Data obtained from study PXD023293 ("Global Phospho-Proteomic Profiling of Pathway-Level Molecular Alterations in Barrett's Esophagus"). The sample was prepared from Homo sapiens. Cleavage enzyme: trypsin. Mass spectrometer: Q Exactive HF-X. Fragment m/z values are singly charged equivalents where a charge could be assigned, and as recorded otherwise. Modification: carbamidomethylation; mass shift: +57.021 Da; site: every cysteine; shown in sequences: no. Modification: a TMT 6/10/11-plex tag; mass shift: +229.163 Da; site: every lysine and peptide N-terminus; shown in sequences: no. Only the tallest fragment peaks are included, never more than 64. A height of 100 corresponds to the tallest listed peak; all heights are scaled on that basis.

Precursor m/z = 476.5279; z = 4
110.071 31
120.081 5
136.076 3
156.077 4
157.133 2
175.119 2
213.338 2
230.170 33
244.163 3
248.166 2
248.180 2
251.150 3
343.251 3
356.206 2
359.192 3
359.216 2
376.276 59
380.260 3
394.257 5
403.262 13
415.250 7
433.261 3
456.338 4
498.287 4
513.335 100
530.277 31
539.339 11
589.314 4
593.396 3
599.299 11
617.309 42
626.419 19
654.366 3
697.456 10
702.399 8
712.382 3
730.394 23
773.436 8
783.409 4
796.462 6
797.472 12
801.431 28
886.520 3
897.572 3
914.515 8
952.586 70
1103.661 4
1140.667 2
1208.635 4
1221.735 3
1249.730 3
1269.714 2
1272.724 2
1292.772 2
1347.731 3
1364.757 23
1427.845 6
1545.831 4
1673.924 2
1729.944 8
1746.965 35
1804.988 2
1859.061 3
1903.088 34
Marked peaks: 376.28 y1; 539.34 y2; 654.37 y3; 783.41 y4; 1140.67 y5; 1249.73 b6; 1364.76 b7; 498.29 b2-NH3; 1103.66 b5-NH3; 1347.73 b7-NH3; 1221.74 a6; 1903.09 precursor; 120.08 immonium F; 136.08 immonium Y; 230.17 tag ion
Interpretation: REFTKEDYK
Confidence: 0.99
PTMs: only the fixed ones
Calculated monoisotopic mass: 1902.0819 Da
Precursor mass error: +0.3 ppm
Matched intensity: 26%
Organism: Homo sapiens
Measured neutral mass: 1902.082 Da